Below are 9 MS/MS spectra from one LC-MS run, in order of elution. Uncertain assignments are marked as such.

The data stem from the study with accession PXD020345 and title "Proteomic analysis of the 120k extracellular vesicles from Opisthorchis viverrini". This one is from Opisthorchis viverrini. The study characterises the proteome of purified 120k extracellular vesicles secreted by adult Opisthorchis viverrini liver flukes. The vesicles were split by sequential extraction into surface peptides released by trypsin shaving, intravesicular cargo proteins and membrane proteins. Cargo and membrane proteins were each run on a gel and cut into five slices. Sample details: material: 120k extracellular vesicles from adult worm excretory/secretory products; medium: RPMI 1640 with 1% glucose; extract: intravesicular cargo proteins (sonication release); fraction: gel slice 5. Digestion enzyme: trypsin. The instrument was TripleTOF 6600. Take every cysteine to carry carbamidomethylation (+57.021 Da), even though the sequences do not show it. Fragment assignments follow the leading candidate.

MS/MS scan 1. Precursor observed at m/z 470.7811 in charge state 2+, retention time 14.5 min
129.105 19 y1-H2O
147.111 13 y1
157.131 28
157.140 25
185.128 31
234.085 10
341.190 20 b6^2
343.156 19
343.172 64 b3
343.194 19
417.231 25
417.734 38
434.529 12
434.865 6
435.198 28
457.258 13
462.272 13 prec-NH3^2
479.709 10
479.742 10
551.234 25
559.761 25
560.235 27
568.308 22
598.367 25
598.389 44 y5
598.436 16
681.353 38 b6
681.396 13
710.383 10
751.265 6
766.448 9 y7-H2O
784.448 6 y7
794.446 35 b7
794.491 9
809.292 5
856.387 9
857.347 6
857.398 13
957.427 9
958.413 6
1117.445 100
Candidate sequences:
#1 RADPQLLK, 75%
#2 none of these, 25%

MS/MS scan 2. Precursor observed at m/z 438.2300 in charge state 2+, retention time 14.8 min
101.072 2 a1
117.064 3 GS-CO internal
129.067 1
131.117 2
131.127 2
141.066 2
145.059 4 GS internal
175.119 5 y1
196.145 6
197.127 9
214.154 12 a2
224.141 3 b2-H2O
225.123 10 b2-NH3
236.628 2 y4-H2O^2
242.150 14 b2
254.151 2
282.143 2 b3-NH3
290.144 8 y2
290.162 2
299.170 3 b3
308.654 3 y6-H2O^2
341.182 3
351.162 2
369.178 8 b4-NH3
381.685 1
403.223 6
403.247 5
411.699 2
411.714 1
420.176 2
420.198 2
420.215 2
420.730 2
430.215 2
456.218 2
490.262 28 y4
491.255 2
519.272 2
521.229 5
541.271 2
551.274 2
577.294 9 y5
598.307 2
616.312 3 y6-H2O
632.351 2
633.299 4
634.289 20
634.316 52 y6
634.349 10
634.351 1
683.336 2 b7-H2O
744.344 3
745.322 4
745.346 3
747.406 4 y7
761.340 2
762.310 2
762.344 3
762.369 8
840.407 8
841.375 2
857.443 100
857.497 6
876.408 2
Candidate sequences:
#1 QLGSSLDR, 98%
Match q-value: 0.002

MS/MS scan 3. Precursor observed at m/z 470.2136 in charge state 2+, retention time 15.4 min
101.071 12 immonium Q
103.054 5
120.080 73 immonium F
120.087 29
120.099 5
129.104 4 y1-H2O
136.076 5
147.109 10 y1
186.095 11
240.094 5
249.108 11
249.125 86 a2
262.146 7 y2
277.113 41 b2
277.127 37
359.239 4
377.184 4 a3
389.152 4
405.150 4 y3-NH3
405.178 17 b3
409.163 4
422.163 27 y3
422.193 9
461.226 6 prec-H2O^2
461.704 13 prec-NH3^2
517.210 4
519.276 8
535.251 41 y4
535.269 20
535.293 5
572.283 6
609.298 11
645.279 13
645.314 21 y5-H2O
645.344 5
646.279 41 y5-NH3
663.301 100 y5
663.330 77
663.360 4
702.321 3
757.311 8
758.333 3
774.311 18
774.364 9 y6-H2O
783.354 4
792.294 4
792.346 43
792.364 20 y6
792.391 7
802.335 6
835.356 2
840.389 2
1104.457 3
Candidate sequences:
#1 FEQLCDK, 95%
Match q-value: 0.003

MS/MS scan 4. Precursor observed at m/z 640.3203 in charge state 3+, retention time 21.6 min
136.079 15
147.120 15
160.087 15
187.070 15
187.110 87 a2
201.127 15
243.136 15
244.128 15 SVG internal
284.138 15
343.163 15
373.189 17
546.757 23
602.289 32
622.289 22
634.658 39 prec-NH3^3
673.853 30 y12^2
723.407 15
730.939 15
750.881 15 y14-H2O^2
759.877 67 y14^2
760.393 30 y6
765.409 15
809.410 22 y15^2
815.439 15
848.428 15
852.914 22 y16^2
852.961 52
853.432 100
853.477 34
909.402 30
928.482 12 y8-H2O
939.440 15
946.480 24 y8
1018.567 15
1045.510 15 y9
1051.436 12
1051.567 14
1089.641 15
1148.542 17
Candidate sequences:
#1 DVSVGDTVTVGECRPLSK, 90%
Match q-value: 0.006

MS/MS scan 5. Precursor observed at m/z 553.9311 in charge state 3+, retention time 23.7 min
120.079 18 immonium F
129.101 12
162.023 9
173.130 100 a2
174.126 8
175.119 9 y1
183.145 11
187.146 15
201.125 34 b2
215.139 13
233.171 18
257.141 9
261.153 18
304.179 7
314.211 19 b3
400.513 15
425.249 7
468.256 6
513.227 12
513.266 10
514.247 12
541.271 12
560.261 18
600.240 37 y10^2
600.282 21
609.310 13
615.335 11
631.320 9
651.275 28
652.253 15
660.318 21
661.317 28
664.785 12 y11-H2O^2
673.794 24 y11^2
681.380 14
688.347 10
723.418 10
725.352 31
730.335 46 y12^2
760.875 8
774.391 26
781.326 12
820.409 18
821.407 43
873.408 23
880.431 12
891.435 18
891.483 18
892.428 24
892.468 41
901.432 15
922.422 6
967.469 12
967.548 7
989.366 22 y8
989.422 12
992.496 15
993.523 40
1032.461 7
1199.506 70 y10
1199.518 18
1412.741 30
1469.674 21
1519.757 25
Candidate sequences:
#1 TVIFPIDGSEHCER, 75%
#2 none of these, 25%

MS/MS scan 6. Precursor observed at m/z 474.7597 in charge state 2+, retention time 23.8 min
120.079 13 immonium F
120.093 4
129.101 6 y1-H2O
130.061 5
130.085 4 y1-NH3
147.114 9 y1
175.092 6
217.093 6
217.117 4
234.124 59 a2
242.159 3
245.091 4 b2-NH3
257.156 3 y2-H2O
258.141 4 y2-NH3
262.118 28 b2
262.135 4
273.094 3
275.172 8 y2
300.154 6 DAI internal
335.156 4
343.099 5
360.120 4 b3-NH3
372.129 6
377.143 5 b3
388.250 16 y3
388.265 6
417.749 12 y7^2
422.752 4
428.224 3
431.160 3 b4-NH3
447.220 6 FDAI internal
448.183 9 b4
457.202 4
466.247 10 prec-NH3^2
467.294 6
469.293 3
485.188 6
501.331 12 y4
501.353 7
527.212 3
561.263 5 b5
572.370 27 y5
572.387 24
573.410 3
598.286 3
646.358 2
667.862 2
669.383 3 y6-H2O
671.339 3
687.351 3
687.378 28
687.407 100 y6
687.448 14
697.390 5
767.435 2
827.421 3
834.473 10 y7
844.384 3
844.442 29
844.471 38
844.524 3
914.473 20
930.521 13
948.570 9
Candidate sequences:
#1 NFDAILQK, 98%
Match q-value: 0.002

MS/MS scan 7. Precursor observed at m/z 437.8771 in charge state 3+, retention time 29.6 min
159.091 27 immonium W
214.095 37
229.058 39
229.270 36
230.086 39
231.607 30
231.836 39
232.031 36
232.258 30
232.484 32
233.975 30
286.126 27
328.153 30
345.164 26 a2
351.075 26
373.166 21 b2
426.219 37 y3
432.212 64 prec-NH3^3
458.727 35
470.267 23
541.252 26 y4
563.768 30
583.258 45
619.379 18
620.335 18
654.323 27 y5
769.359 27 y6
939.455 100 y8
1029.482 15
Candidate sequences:
#1 WWGLDLDNHR, 95%
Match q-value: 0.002

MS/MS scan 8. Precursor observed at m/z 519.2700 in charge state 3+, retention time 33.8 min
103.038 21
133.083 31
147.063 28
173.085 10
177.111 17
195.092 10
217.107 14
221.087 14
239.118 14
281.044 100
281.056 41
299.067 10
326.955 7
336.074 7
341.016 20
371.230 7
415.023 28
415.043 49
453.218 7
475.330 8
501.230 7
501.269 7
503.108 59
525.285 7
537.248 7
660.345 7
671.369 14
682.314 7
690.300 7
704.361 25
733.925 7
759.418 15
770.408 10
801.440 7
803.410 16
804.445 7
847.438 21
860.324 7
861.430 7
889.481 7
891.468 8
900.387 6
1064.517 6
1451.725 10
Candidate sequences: unknown

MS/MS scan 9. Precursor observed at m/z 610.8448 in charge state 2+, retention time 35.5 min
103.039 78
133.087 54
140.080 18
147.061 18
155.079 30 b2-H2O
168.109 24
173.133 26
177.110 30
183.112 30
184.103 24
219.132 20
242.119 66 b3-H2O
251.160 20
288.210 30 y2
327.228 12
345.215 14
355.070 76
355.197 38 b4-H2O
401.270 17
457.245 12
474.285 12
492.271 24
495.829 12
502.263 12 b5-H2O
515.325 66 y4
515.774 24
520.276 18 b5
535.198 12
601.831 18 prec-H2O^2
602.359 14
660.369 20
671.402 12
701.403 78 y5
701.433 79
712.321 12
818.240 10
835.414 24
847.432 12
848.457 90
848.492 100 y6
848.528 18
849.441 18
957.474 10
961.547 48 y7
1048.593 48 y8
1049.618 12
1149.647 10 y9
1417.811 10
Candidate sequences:
#1 ATSLFWNIIR, 98%
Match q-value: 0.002